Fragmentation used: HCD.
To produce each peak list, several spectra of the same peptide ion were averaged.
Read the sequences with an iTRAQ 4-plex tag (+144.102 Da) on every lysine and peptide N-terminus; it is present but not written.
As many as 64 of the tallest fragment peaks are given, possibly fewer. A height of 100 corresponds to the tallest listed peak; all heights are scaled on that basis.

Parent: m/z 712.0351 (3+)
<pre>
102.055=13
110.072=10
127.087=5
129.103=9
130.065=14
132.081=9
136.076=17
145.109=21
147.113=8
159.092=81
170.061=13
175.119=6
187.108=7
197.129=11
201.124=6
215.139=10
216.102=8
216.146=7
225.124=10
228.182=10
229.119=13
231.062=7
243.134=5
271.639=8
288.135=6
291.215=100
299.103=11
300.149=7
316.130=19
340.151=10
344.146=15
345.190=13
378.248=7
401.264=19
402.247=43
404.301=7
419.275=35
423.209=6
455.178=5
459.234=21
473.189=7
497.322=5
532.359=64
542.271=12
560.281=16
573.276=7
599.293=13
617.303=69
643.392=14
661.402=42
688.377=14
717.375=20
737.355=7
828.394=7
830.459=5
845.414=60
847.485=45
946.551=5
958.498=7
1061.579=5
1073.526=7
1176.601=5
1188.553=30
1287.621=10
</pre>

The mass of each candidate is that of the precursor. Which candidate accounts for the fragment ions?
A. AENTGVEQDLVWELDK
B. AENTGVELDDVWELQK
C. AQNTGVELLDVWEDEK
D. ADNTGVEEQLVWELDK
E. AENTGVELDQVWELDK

Answer: B
Ion types: b and y; matched: 7 for A, 18 for B, 2 for C, 3 for D and 11 for E.

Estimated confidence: secure, 99%
Ions assigned: imm E (102.055) | whole tag (145.109) | imm W (159.092) | int VE-CO (201.124) | int EL-CO (215.139) | int NT (216.102) | b_1 (216.146) | int EL-H2O (225.124) | int VE (229.119) | int DD (231.062) | int EL (243.134) | int WE-CO (288.135) | y_1 (291.215) | int WE (316.130) | int LDD (344.146) | b_2 (345.190) | y_2-H2O (401.264) | y_2-NH3 (402.247) | y_2 (419.275) | b_3 (459.234) | int ELDD (473.189) | y_3 (532.359) | b_4-H2O (542.271) | b_4 (560.281) | b_5-H2O (599.293) | b_5 (617.303) | y_4-H2O (643.392) | y_4 (661.402) | b_7-NH3 (828.394) | y_5-NH3 (830.459) | b_7 (845.414) | y_5 (847.485) | y_6 (946.551) | b_8 (958.498) | y_7 (1061.579) | b_9 (1073.526) | y_8 (1176.601) | b_10 (1188.553) | b_11 (1287.621)